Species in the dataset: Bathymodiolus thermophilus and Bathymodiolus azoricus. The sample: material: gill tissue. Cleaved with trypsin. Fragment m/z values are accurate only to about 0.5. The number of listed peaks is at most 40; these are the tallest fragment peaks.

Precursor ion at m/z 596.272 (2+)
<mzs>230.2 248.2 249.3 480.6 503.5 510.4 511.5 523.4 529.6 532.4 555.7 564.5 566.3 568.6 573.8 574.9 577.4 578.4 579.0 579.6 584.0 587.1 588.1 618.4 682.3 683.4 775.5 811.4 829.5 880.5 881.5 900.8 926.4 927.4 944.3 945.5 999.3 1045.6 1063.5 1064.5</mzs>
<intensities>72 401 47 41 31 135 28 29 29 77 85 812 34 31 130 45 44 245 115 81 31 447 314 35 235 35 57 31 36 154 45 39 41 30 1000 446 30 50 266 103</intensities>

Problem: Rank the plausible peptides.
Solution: KYQM[Oxidation]DFDTK - secure, 99%

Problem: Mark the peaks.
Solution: 248.2 -> y2 +TK, 510.4 -> y4 +FD, 1063.5 -> y8, 532.4 -> y8++, 682.3 -> b5, 829.5 -> b6 +F, 944.3 -> b7 +D, 230.2 -> y2-H2O, 811.4 -> b6-H2O, 926.4 -> b7-H2O, 587.1 -> parent-H2O++, 511.5 -> y4 M+1, 683.4 -> b5 M+1, 945.5 -> b7 M+1, 1064.5 -> y8 M+1

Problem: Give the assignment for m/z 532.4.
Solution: It is y8++ at m/z 532.4: the last 8 residues (YQMDFDTK), charge 2+.

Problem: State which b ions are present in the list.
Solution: b5, b6 and b7.

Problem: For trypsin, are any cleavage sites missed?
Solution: Number missed: 1, directly after K1.

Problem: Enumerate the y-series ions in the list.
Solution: y2, y4 and y8.